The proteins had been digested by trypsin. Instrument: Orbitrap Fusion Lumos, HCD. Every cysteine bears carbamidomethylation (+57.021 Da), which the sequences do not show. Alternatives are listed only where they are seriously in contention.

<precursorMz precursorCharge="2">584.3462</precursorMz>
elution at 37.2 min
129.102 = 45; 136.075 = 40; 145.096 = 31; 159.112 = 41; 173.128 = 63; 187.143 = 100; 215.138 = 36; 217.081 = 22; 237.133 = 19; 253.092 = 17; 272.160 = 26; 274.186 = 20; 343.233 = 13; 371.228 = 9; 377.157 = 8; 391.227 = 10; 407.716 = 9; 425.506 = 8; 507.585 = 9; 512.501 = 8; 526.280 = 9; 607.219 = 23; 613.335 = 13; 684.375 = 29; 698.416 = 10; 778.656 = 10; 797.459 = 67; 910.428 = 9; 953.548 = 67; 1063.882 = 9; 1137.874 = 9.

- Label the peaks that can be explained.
  * 613.335 = y5
* 684.375 = y6
* 797.459 = y7
* 953.548 = y9
* 215.138 = b2
* 272.160 = b3
* 371.228 = b4
* 187.143 = a2
* 343.233 = a4

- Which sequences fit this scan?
  1) TIGVIANNPLR | almost certain, 99%

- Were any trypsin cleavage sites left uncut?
  No missed cleavages.